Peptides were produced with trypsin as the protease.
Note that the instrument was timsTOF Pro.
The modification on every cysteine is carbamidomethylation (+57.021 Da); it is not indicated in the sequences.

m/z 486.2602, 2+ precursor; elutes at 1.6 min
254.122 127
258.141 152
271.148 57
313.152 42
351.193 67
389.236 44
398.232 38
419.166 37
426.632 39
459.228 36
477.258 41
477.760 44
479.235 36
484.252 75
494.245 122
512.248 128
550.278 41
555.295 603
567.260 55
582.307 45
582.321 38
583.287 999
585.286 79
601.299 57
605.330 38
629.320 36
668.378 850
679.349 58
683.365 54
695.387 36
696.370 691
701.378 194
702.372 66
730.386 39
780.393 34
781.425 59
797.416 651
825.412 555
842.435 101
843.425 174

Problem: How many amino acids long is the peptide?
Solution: Its length is 9 residues.

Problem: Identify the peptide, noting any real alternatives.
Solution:
1. NRPGSALEK	0.99

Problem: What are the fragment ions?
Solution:
583.287	b(6)
668.378	a(7)
696.370	b(7)
797.416	a(8)
555.295	a(6)
825.412	b(8)
701.378	y(7)
258.141	y(2)-18
512.248	b(5)
254.122	b(2)-17
494.245	b(5)-18
351.193	y(7)^2
679.349	b(7)-17
271.148	b(2)
683.365	y(7)-18
389.236	y(3)
477.760	precursor-18^2 13C
477.258	precursor-18^2

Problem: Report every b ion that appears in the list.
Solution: b2, b5, b6, b7 and b8.

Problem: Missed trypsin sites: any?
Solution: None were missed.